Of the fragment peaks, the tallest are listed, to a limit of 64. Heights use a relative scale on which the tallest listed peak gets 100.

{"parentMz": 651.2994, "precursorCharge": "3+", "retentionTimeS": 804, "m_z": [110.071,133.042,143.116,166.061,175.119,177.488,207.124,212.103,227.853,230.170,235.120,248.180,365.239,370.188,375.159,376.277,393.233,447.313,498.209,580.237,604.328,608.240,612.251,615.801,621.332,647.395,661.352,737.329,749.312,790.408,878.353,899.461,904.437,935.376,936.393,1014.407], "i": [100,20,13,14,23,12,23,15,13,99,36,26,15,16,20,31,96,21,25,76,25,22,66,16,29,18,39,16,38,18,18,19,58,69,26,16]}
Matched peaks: 175.12 = y(1) +R, 498.21 = y(3) +YC(+57.02), 612.25 = y(4) +N, 749.31 = y(5) +H, 375.16 = y(5)^2+, 878.35 = y(6) +E, 935.38 = y(7) +G, 393.23 = b(1) +(+229.16)-Y, 604.33 = b(3) +PN, 661.35 = b(4) +G, 904.44 = b(7) +EGG, 365.24 = a(1), 212.10 = PN internal, 110.07 = imm H, 133.04 = imm C(cam), 230.17 = tag ion
Rank 1: (+229.16)-YPNGEGGLGEHNYC(+57.02)R (prob. 0.99)
Modified residues: a TMT 6/10/11-plex tag on the N-terminus and carbamidomethylation on C14
Monoisotopic mass: 1950.8845 Da
Precursor mass error: -4.2 ppm
Intensity explained: 61%
Cleavages seen: 10 of 14
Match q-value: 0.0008
From protein: Kremen protein 1 (KREMEN1, Q96MU8)
Protein positions: 71-85
Taxon: Homo sapiens
Residues the ladder does not order: P2-N3, E5-G7, Y13-C14

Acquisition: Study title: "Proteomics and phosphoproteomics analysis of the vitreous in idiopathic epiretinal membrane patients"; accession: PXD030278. Origin (species): Homo sapiens. The study characterizes the vitreous proteome and phosphoproteome of patients with idiopathic epiretinal membrane, compared with patients with idiopathic macular hole as controls, to find fibrosis-related biomarkers and therapeutic targets. Samples were TMT-labelled and pooled, with parallel reaction monitoring used for verification. Conditions of this sample: material: vitreous humor. The digesting enzyme was trypsin. Data were collected with HCD fragmentation on Orbitrap Exploris 480.